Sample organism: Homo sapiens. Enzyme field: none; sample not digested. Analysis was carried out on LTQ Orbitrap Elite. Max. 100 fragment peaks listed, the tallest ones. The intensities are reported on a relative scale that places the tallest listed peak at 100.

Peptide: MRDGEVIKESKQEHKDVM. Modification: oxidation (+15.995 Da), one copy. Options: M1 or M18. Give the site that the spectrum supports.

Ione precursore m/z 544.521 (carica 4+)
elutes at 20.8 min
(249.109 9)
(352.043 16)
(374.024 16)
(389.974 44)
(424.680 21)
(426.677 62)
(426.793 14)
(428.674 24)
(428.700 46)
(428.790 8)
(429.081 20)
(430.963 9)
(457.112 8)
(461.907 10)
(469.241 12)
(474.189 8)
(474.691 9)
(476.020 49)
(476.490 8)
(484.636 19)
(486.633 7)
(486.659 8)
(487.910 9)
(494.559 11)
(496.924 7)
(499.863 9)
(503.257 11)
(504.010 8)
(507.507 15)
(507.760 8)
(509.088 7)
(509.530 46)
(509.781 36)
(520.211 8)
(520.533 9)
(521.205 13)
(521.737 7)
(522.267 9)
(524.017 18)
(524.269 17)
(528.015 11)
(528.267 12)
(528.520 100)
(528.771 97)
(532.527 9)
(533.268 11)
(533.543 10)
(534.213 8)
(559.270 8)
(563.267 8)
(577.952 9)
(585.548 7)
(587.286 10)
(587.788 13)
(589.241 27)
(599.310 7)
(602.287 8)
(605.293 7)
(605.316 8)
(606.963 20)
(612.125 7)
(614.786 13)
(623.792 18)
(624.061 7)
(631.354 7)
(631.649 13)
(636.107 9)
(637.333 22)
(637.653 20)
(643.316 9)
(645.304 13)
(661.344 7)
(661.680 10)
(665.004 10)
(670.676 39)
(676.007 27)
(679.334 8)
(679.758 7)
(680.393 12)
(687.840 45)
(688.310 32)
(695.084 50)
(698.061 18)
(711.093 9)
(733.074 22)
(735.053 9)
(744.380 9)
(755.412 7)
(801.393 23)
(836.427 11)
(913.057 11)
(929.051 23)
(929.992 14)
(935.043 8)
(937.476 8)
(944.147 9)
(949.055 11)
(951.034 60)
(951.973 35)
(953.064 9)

Evidence: b_17^3 at 670.676, y_11^2 at 687.840 and b_6 at 688.310. Fits M18. Does not fit M1. The position is M18, as in MRDGEVIKESKQEHKDVM(+15.99).

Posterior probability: 95%
Labelled peaks: 645.30 [y_5]; 559.27 [y_9^2]; 623.79 [y_10^2]; 687.84 [y_11^2]; 744.38 [y_12^2]; 589.24 [b_5]; 688.31 [b_6]; 801.39 [b_7]; 637.33 [b_11^2]; 599.31 [b_15^3]; 637.65 [b_16^3]; 670.68 [b_17^3]; 614.79 [y_10-18^2]; 528.52 [parent-64^4]; 528.77 [parent-64^4 isotope]